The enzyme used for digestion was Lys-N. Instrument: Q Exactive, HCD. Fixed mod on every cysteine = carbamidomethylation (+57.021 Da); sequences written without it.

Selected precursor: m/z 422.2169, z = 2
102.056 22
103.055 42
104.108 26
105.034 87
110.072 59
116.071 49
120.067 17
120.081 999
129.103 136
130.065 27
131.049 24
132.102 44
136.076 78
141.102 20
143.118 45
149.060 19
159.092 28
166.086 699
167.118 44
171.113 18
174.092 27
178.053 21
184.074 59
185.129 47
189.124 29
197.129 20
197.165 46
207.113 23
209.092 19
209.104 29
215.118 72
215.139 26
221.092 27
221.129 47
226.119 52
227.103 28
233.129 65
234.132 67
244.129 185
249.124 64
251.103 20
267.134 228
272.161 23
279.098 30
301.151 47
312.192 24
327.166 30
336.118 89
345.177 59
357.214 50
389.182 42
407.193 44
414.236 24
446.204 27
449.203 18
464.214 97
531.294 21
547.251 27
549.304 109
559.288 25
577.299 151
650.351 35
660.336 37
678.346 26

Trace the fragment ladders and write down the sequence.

The 2+ precursor ion, m/z 422.2169, has neutral mass 842.419 Da.

Starting from a proton (1.007), the b series reads from the N-terminus:
b2 244.129: +243.122 = a gap that fits D + K, or R + S (order open)
b3 407.193: +163.064 = Y
b4 464.214: +57.021 = G
b5 577.299: +113.085 = L/I
b6 678.346: +101.047 = T
Subtracting water and the last b ion from MH+: 147.07 = F

So far the sequence reads <243.122>YGLTF, with masses in place of the unread parts. Leu and Ile weigh the same, so both are written L.

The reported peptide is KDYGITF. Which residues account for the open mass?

KD weighs 243.122, for the gap of 243.122.
Calculated mass 842.417 Da; observed 842.419 Da.

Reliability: 0.99
Explained peaks:
- y1, 166.09
- y2, 267.13
- b2, 244.13
- b3, 407.19
- b4, 464.21
- b5, 577.30
- b6, 678.35
- y2-18, 249.12
- b2-18, 226.12
- b2-17, 227.10
- b3-18, 389.18
- b4-18, 446.20
- b5-18, 559.29
- b6-18, 660.34
- a5, 549.30
- a6, 650.35
- int. GI-28, 143.12
- int. GI, 171.11
- int. IT-18, 197.13
- int. IT, 215.14
- int. YG, 221.09
- int. DY-28, 251.10
- int. GIT, 272.16
- int. DY, 279.10
- int. DYG, 336.12
- int. DYGI, 449.20
- immonium F, 120.08
- immonium Y, 136.08